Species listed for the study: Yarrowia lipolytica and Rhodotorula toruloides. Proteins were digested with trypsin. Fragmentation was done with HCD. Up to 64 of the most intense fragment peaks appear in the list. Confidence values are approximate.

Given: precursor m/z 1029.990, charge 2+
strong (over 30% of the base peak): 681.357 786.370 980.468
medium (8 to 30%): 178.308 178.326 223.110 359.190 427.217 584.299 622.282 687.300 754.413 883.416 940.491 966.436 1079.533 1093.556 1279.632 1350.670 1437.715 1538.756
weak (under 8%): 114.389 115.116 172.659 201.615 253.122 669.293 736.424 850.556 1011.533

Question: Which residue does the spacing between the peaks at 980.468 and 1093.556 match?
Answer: Measured gap 113.088 versus residue mass 113.084: a match to leucine or isoleucine (L/I).

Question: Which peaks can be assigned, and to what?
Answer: 359.19 = y3 +PDK | 584.30 = y5 +PQ | 681.36 = y6 +P | 883.42 = y8 +SD | 980.47 = y9 +P | 1093.56 = y10 +L | 1279.63 = y11 +W | 1350.67 = y12 +A | 1437.72 = y13 +S | 1538.76 = y14 +T | 622.28 = b6 | 966.44 = b9 +SAW | 1079.53 = b10 +L | 223.11 = a2

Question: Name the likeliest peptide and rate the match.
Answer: SYAQATSAWLPSDPPQPDK, 99%